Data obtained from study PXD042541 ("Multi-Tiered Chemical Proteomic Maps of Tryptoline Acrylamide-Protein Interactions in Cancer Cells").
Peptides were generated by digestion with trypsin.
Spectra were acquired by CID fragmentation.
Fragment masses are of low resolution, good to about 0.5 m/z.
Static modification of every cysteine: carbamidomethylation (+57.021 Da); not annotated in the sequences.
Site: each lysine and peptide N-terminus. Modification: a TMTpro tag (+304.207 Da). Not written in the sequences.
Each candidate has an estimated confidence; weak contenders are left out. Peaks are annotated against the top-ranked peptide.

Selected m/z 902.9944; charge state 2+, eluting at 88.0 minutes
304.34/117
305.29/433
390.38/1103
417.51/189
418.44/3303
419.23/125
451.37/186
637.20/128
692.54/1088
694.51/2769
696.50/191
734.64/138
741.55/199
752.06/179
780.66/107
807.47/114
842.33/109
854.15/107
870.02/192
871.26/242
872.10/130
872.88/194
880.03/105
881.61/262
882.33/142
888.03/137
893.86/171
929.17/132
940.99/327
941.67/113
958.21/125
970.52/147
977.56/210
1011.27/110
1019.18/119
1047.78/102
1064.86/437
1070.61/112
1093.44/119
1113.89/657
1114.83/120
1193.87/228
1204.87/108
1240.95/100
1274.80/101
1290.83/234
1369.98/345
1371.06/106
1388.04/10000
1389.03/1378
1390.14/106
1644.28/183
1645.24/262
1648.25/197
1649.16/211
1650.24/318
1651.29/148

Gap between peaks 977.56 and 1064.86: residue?
They sit 87.30 apart, and that matches serine (S) (residue mass 87.03).

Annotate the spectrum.
ion	m/z
y13	1388.04
b1	418.44
y13^2	694.51
y13 iso1	1389.03
a1	390.38
y6	692.54
b8	1113.89
y10	1064.86
y13-18	1369.98
b6-18	881.61
y12	1290.83
y11	1193.87
y9	977.56
b8 iso1	1114.83
y13-18 iso1	1371.06

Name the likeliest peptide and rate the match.
1) IPPESAVDTMLTAR - 0.99